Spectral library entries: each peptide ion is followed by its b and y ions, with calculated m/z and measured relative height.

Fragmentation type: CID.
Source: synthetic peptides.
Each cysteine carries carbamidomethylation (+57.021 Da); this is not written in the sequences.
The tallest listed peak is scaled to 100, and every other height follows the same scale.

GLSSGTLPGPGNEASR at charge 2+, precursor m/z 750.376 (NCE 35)
<pre>
1) 258.14 (1) <b3>
2) 262.15 (1) <y2>
3) 333.19 (1) <y3>
4) 345.18 (1) <b4>
5) 394.19 (1) <y8++>
6) 402.20 (1) <b5>
7) 442.71 (2) <y9++>
8) 462.23 (1) <y4>
9) 499.26 (1) <y10++>
10) 503.25 (1) <b6>
11) 549.78 (1) <y11++>
12) 576.27 (1) <y5>
13) 578.29 (1) <y12++>
14) 616.33 (16) <b7>
15) 621.81 (3) <y13++>
16) 633.30 (1) <y6>
17) 665.32 (4) <y14++>
18) 713.38 (1) <b8>
19) 721.87 (1) <y15++>
20) 730.35 (3) <y7>
21) 770.40 (1) <b9>
22) 787.37 (3) <y8>
23) 867.46 (1) <b10>
24) 884.42 (100) <y9>
25) 924.48 (1) <b11>
26) 997.51 (7) <y10>
27) 1038.52 (1) <b12>
28) 1098.55 (2) <y11>
29) 1155.58 (2) <y12>
30) 1167.56 (1) <b13>
31) 1238.60 (1) <b14>
32) 1242.61 (1) <y13>
33) 1325.63 (1) <b15>
34) 1329.64 (1) <y14>
</pre>

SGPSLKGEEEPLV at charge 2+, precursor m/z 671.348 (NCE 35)
<pre>
1) 231.17 (2) <y2>
2) 242.11 (1) <b3>
3) 314.18 (1) <b7++>
4) 328.22 (33) <y3>
5) 329.15 (4) <b4>
6) 442.23 (6) <b5>
7) 443.22 (2) <b9++>
8) 457.27 (6) <y4>
9) 507.28 (2) <y9++>
10) 507.74 (2) <b10++>
11) 556.27 (51) <b11++>
12) 570.32 (5) <b6>
13) 586.31 (2) <y5>
14) 599.32 (28) <y11++>
15) 612.81 (100) <b12++>
16) 627.35 (3) <b7>
17) 627.83 (3) <y12++>
18) 715.35 (1) <y6>
19) 756.39 (5) <b8>
20) 772.37 (6) <y7>
21) 885.43 (14) <b9>
22) 900.47 (7) <y8>
23) 1013.55 (2) <y9>
24) 1014.47 (83) <b10>
25) 1100.58 (1) <y10>
26) 1111.53 (1) <b11>
27) 1224.61 (1) <b12>
</pre>

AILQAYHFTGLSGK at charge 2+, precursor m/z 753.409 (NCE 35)
<pre>
1) 291.17 (10) <y3>
2) 298.21 (4) <b3>
3) 355.20 (2) <y7++>
4) 399.22 (1) <b7++>
5) 404.25 (3) <y4>
6) 423.73 (3) <y8++>
7) 426.27 (3) <b4>
8) 461.27 (14) <y5>
9) 472.75 (1) <b8++>
10) 497.31 (8) <b5>
11) 505.26 (1) <y9++>
12) 523.28 (1) <b9++>
13) 540.78 (5) <y10++>
14) 551.79 (1) <b10++>
15) 562.32 (17) <y6>
16) 604.81 (9) <y11++>
17) 608.33 (1) <b11++>
18) 660.37 (7) <b6>
19) 661.35 (100) <y12++>
20) 680.36 (1) <b13++>
21) 709.39 (39) <y7>
22) 717.89 (4) <y13++>
23) 797.43 (32) <b7>
24) 846.45 (47) <y8>
25) 944.50 (12) <b8>
26) 1009.51 (46) <y9>
27) 1045.55 (11) <b9>
28) 1080.55 (43) <y10>
29) 1102.57 (6) <b10>
30) 1208.61 (14) <y11>
31) 1215.65 (17) <b11>
32) 1302.68 (9) <b12>
33) 1321.69 (7) <y12>
34) 1359.71 (6) <b13>
</pre>

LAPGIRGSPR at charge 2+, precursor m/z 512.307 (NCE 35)
<pre>
1) 175.12 (10) <y1>
2) 185.13 (6) <b2>
3) 272.17 (9) <y2>
4) 333.21 (4) <b7++>
5) 339.20 (4) <b4>
6) 343.21 (2) <y6++>
7) 359.20 (12) <y3>
8) 376.72 (6) <b8++>
9) 416.23 (22) <y4>
10) 420.25 (100) <y8++>
11) 452.29 (5) <b5>
12) 455.76 (27) <y9++>
13) 572.33 (4) <y5>
14) 608.39 (11) <b6>
15) 665.41 (6) <b7>
16) 685.41 (4) <y6>
17) 742.43 (3) <y7>
18) 752.44 (7) <b8>
19) 839.48 (8) <y8>
20) 849.49 (11) <b9>
21) 910.52 (1) <y9>
</pre>

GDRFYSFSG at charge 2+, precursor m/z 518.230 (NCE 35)
<pre>
1) 163.07 (20) <y2>
2) 173.06 (1) <b2>
3) 310.14 (11) <y3>
4) 329.16 (3) <b3>
5) 363.66 (1) <b6++>
6) 397.17 (15) <y4>
7) 432.21 (1) <y7++>
8) 437.20 (12) <b7++>
9) 476.23 (5) <b4>
10) 480.71 (100) <b8++>
11) 489.72 (1) <y8++>
12) 560.24 (3) <y5>
13) 639.29 (33) <b5>
14) 707.30 (3) <y6>
15) 726.32 (20) <b6>
16) 863.40 (1) <y7>
17) 873.39 (86) <b7>
18) 960.42 (1) <b8>
</pre>

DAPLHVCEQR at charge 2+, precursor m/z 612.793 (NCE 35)
<pre>
1) 175.12 (1) <y1>
2) 187.07 (1) <b2>
3) 284.12 (3) <b3>
4) 303.18 (13) <y2>
5) 317.17 (1) <b6++>
6) 346.16 (1) <y5++>
7) 397.19 (1) <b7++>
8) 397.21 (1) <b4>
9) 414.69 (29) <y6++>
10) 432.22 (2) <y3>
11) 471.23 (3) <y7++>
12) 519.76 (100) <y8++>
13) 525.74 (5) <b9++>
14) 534.27 (12) <b5>
15) 555.28 (85) <y9++>
16) 592.25 (21) <y4>
17) 633.34 (7) <b6>
18) 691.32 (26) <y5>
19) 793.37 (2) <b7>
20) 828.38 (25) <y6>
21) 922.41 (8) <b8>
22) 941.46 (5) <y7>
23) 1038.51 (3) <y8>
24) 1050.47 (2) <b9>
25) 1109.55 (1) <y9>
</pre>